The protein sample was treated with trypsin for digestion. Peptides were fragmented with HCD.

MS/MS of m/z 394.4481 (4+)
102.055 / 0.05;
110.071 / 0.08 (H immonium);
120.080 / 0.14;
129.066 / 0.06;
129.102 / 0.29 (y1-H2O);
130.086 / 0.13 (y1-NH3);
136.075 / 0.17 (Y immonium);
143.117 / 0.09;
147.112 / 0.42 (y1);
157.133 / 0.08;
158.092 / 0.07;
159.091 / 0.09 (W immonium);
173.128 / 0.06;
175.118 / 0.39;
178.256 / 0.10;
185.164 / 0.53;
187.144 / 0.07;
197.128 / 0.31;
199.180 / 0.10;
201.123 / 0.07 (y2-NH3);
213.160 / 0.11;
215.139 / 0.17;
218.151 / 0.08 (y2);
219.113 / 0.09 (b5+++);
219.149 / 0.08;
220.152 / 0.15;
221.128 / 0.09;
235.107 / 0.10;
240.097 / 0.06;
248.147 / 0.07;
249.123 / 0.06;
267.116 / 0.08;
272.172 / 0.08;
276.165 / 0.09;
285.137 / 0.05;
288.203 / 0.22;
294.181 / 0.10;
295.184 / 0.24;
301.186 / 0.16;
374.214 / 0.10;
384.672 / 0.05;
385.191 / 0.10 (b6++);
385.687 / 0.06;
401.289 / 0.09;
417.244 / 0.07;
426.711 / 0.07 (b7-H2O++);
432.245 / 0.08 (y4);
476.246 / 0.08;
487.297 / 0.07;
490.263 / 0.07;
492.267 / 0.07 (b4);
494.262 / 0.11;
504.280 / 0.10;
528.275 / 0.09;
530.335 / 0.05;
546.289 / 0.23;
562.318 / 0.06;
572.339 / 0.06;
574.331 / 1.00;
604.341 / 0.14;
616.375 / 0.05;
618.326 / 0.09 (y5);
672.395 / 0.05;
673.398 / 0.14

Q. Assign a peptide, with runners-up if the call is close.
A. RPTHYNTSWDVAK [confident, 99%]

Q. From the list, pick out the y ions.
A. y1, y2, y4 and y5.

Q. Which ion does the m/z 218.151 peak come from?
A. The peak at m/z 218.151 is assigned to y2, which represents the last 2 residues (AK), charge 1+.